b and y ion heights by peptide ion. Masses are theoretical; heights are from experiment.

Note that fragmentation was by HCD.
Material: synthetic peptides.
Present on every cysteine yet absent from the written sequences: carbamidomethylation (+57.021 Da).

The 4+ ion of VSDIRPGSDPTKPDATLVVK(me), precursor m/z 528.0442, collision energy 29
161.128 3 y1
187.108 11 b2
260.197 1 y2
302.135 1 b3
359.265 2 y3
428.761 13 y8++
492.808 10 y9++
543.332 1 y10++
565.653 3 y16+++
573.397 1 y5
591.858 49 y11++
603.347 40 y17+++
627.328 4 b12++
641.690 44 y18+++
644.434 4 y6
670.700 100 y19+++
759.461 4 y7
769.925 4 y15++
856.514 50 y8
984.609 3 y9

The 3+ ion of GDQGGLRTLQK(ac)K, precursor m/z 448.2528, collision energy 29
147.113 10 y1
173.056 20 b2
301.114 2 b3
317.218 15 y2
408.259 6 y6++
445.277 7 y3
464.801 6 y7++
493.311 19 y8++
521.822 100 y9++
558.361 2 y4
585.851 33 y10++
659.409 3 y5

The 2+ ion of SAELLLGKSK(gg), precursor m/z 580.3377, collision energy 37
159.076 75 b2
261.156 25 y1
288.119 100 b3
348.188 56 y2
401.203 39 b4
476.283 34 y3
514.287 11 b5
533.304 79 y4
646.388 63 y5
759.472 44 y6
872.556 10 y7
1001.599 4 y8

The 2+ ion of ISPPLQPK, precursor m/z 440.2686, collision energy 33
147.113 10 y1
201.123 16 b2
244.166 17 y2
291.684 25 y5++
340.211 100 y6++
372.224 5 y3
383.727 2 y7++
395.229 1 b4
485.308 6 y4
582.361 89 y5
679.414 69 y6
766.446 12 y7

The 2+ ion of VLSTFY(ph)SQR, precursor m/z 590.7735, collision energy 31
175.119 5 y1
213.160 28 b2
300.192 4 b3
303.178 2 y2
390.210 7 y3
390.657 10 y5++
441.181 6 y6++
484.697 2 y7++
633.239 22 y4
780.308 29 y5
881.355 26 y6
968.387 100 y7
1081.471 6 y8

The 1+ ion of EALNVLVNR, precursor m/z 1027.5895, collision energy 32
175.119 93 y1
201.087 14 b2
289.162 22 y2
314.171 25 b3
388.230 15 y3
428.214 53 b4
501.314 27 y4
527.282 100 b5
600.383 19 y5
640.366 41 b6
739.435 11 b7
827.510 9 y7
898.547 60 y8

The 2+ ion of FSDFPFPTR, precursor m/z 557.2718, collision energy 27
175.119 1 y1
235.108 15 b2
309.174 8 y5++
350.135 36 b3
373.219 10 y3
382.708 5 y6++
497.203 4 b4
520.288 7 y4
594.256 2 b5
617.341 100 y5
764.409 18 y6
879.436 28 y7
966.468 14 y8

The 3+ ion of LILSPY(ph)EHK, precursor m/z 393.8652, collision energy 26
147.113 5 y1
227.175 19 b2
284.172 5 y2
377.152 100 y5++
413.214 2 y3
420.668 40 y6++
477.210 9 y7++
533.752 2 y8++
656.244 8 y4
753.297 57 y5
840.329 26 y6
953.413 2 y7

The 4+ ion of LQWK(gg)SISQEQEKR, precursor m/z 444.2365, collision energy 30
175.119 14 y1
242.150 46 b2
280.661 1 y4++
303.214 21 y2
335.687 4 b4++
345.182 5 y5++
379.203 2 b5++
409.212 10 y6++
428.229 7 b3
432.257 12 y3
449.572 3 y10+++
452.728 100 y7++
509.270 23 y8++
511.599 18 y11+++
543.291 5 b8++
552.786 62 y9++
560.315 24 y4
673.855 6 y10++
689.358 40 y5
757.399 3 b5
817.416 9 y6
904.448 32 y7
1017.532 2 y8
1104.564 3 y9

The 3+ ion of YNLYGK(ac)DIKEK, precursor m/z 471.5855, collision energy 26
147.113 9 y1
259.171 7 y4++
276.155 8 y2
278.114 56 b2
391.198 15 b3
401.737 5 y6++
404.250 11 y3
430.248 80 y7++
511.779 100 y8++
517.334 10 y4
568.322 94 y9++
625.343 51 y10++
632.361 22 y5
802.467 7 y6
859.488 51 y7
1022.552 27 y8

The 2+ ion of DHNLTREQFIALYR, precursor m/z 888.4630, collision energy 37
175.119 62 y1
253.093 74 b2
338.182 9 y2
367.136 29 b3
451.266 6 y3
480.220 10 b4
497.739 24 b8++
522.303 10 y4
571.273 27 b9++
627.815 7 b10++
663.333 7 b11++
705.399 5 y11++
719.875 4 b12++
782.456 8 y6
830.950 100 y13++
866.411 5 b7
910.515 8 y7
994.470 4 b8
1039.557 13 y8
1141.538 9 b9
1254.623 7 b10
1325.660 7 b11
1601.807 4 b13

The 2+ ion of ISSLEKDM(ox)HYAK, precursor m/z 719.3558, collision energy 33
147.113 42 y1
201.123 64 b2
218.150 77 y2
288.155 42 b3
381.213 47 y3
518.272 25 y4
519.240 15 y8++
529.253 25 b9++
530.282 13 b5
575.782 28 y9++
610.784 25 b10++
619.298 79 y10++
646.303 13 b11++
662.814 100 y11++
665.308 34 y5
773.404 23 b7
780.334 60 y6
908.429 53 y7
920.439 11 b8
1037.472 62 y8
1057.498 15 b9
1150.556 15 y9
1220.562 13 b10
1237.588 26 y10
1291.599 8 b11
1324.620 13 y11